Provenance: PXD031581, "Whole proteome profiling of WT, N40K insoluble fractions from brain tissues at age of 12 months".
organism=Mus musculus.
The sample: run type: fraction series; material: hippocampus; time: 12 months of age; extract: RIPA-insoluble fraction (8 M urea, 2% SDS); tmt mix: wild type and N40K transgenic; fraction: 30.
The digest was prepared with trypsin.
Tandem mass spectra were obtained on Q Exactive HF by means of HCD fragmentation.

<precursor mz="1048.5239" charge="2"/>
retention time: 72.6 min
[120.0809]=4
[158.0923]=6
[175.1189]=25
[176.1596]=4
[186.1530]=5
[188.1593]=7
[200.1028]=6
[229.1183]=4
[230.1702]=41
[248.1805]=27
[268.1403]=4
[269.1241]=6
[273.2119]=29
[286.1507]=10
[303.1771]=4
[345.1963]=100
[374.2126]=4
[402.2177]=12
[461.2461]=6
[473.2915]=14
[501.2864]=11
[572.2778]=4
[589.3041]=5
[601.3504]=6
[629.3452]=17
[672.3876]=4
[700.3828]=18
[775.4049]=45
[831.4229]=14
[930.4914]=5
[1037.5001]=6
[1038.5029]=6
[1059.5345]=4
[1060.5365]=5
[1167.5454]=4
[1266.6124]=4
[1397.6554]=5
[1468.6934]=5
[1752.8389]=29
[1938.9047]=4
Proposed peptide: (+229.16)-N(+0.98)GVQAMVEFDSVQSAQR
Chance of being right: 99%
Mass error: +6.0 ppm
Intensity explained: 75%
Bonds covered: 14 of 16
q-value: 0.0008
Source protein: Heterogeneous nuclear ribonucleoprotein L (Hnrnpl, Q8R081)
Neutral mass: 2095.033 Da
Residues the ladder does not order: F9-D10, S11-V12
Annotation: 175.12: y1, 303.18: y2, 374.21: y3, 461.25: y4, 589.30: y5, 775.40: y7, 1037.50: y9, 345.20: b1, 402.22: b2, 501.29: b3, 629.35: b4, 700.38: b5, 831.42: b6, 930.49: b7, 1059.53: b8, 158.09: y1-NH3, 286.15: y2-NH3, 572.28: y5-NH3, 473.29: a3, 601.35: a4, 672.39: a5, 200.10: internal QA, 229.12: internal VE, 120.08: Imm-F, 230.17: whole tag, 1038.50: y9 isotope, 1060.54: b8 isotope